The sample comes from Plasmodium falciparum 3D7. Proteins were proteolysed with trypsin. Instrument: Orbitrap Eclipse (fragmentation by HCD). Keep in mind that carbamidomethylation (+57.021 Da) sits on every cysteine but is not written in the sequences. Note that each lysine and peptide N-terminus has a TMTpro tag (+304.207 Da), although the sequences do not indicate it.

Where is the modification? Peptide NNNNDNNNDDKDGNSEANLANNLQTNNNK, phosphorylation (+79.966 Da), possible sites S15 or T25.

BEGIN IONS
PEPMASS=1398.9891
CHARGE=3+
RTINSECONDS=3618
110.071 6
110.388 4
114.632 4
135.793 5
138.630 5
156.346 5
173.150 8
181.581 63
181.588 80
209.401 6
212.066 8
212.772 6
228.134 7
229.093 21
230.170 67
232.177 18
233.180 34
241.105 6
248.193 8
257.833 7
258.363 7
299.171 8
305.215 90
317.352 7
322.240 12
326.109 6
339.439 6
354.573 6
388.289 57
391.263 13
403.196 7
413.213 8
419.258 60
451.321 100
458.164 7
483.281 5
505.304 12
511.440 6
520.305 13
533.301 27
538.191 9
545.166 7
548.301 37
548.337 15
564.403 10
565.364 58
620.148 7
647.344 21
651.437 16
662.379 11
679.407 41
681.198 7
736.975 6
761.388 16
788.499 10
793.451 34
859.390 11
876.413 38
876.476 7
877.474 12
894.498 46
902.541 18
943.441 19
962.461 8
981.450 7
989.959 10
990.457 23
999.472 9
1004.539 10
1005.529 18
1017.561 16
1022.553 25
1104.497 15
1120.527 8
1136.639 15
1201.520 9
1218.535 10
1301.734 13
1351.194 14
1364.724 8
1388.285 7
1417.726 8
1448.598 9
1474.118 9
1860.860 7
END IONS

When tested against y5 at 894.498 and y6 at 1022.553, the placement at S15 holds and the placement at T25 does not. Localized to S15: NNNNDNNNDDKDGNS(+79.97)EANLANNLQTNNNK.

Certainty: secure, 99%
Ions assigned:
228.134  int. NL
229.093  int. NN
299.171  int. ANL
305.215  tag ion
391.263  a1
413.213  int. NLAN
419.258  b1
451.321  y1
458.164  int. NNND
505.304  a2
533.301  b2
548.337  y2-NH3
565.364  y2
647.344  b3
662.379  y3-NH3
679.407  y3
761.388  b4
793.451  y4
859.390  b5-NH3
876.413  b5
877.474  y5-NH3
894.498  y5
962.461  a6
989.959  b12-NH3++
990.457  b6
1004.539  y6-H2O
1005.529  y6-NH3
1022.553  y6
1104.497  b7
1201.520  b8-NH3
1218.535  b8
1417.726  y10-NH3
1448.598  b10